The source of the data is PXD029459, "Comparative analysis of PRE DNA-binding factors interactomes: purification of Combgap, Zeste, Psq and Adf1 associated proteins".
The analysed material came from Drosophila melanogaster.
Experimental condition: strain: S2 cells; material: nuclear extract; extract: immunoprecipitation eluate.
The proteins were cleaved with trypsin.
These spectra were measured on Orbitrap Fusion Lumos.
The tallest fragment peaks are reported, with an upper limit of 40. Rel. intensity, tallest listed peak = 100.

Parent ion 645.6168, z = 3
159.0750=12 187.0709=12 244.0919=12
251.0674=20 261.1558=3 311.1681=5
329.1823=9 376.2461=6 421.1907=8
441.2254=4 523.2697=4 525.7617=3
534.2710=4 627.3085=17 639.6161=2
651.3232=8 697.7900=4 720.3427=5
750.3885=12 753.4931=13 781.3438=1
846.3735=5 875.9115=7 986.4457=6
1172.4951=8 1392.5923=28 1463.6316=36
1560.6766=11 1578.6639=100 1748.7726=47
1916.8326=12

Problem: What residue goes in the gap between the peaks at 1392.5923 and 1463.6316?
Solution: It works out to 71.0393, which fits alanine (A) (residue mass 71.0371).

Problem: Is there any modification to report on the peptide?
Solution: Yes, it bears carbamidomethylation on C15.

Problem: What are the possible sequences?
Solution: GEGIDAGYGEHEWIC(cam)NK
Estimated confidence: near certain, 99%
Not ruled out: none close

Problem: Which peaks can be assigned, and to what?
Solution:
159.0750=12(a(2)+) 187.0709=12(b(2)+) 244.0919=12(b(3)+)
251.0674=20(?) 261.1558=3(y(2)+) 311.1681=5(?)
329.1823=9(?) 376.2461=6(?) 421.1907=8(y(3)+)
441.2254=4(?) 523.2697=4(?) 525.7617=3(?)
534.2710=4(y(4)+) 627.3085=17(?) 639.6161=2(parent-H2O+++)
651.3232=8(?) 697.7900=4(?) 720.3427=5(y(5)+)
750.3885=12(?) 753.4931=13(?) 781.3438=1(?)
846.3735=5(y(14)++) 875.9115=7(?) 986.4457=6(y(7)+)
1172.4951=8(y(9)+) 1392.5923=28(y(11)+) 1463.6316=36(y(12)+)
1560.6766=11(y(13)-H2O+) 1578.6639=100(y(13)+) 1748.7726=47(y(15)+)
1916.8326=12(?)